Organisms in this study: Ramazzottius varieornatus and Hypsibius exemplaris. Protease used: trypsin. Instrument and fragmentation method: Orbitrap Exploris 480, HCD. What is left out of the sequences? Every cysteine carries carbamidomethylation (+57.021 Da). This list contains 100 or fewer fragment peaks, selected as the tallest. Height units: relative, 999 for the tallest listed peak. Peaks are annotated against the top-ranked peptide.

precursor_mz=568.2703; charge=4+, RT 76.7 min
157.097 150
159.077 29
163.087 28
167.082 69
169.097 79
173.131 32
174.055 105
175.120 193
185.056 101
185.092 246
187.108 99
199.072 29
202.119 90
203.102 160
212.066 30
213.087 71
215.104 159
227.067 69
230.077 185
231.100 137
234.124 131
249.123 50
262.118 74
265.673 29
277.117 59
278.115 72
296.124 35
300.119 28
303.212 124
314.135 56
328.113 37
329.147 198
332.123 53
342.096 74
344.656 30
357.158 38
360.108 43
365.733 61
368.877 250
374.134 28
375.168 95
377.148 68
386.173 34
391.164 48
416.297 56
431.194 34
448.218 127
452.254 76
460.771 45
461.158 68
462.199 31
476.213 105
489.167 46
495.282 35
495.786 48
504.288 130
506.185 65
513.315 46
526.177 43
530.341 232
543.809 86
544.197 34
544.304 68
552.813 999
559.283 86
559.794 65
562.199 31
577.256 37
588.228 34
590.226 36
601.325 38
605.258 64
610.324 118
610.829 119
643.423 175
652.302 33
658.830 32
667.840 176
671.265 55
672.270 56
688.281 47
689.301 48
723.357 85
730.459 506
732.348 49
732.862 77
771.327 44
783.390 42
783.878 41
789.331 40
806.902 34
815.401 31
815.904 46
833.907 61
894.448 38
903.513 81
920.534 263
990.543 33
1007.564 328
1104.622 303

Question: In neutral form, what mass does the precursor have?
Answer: Multiplying (m/z − 1.00728) by 4 gives a neutral mass of 2269.052 Da.

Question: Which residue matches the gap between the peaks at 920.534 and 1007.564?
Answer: The match is serine (S): gap 87.030, residue mass 87.032.

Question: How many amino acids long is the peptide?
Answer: Peptide length = 19 residues.

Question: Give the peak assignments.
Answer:
ion	m/z
y1 +R	175.120
y2 +K	303.212
y3 +I	416.297
y4 +N	530.341
y4^2	265.673
y5 +I	643.423
y6 +S	730.459
y6^2	365.733
y7 +W[Trp->Kynurenin]	920.534
y7^2	460.771
y8 +S	1007.564
y8^2	504.288
y9 +P	1104.622
y9^2	552.813
y9^3	368.877
y10^2 +D	610.324
y11^2 +D	667.840
b2 +VD	215.104
b3 +N	329.147
b4 +F	476.213
b5 +E	605.258
y4-NH3	513.315
y7-NH3	903.513
y7-NH3^2	452.254
y8-NH3	990.543
y8-H2O^2	495.282
y9-H2O^2	543.809
y9-NH3^2	544.304
y10-H2O^2	601.325
y11-H2O^2	658.830
y12-H2O^2	723.357
b5-NH3	588.228
a2	187.108
a4	448.218
PS-CO internal	157.097
PS-H2O internal	167.082
PS internal	185.092
TT internal	203.102
DP internal	213.087
DN internal	230.077
ET internal	231.100
NF-CO internal	234.124
FE-CO internal	249.123
NF internal	262.118
FE internal	277.117
SW[Trp->Kynurenin] internal	278.115
DPS internal	300.119
DDP internal	328.113
PSW[Trp->Kynurenin]-H2O internal	357.158
PSW[Trp->Kynurenin] internal	375.168
DNF internal	377.148
NFE internal	391.164
PSW[Trp->Kynurenin]S internal	462.199
DNFE internal	506.185
y10^2 iso1	610.829

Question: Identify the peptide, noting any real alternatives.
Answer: VDNFETTEDDPSW[Trp->Kynurenin]SINIKR (90%)